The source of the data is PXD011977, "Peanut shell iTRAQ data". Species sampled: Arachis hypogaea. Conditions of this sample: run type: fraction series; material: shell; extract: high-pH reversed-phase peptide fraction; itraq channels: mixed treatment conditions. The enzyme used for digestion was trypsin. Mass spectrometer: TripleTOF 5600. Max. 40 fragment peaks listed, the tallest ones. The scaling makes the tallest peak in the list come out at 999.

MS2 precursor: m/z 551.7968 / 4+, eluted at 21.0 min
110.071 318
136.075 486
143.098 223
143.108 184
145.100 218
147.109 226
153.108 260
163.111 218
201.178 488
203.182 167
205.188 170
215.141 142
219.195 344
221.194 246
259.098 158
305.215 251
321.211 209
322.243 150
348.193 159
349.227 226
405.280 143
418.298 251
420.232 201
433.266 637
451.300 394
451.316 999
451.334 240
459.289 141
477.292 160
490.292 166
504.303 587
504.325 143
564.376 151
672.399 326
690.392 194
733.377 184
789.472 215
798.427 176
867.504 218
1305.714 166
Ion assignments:
y1+ 451.32
y5+ 867.50
b1+ 433.27
b2+ 504.30
b4+ 690.39
b5+ 789.47
b4-H2O+ 672.40
a1+ 405.28
intact tag 305.22
Hits: {"(+304.21)-QAVSVFADSQSSEIK(+304.21)": 0.90}
Formula: C82[13C]14H158N24[15N]2O32
Precursor mass error: -16.5 ppm
Intensity explained: 34%
Bond coverage: 6 of 14
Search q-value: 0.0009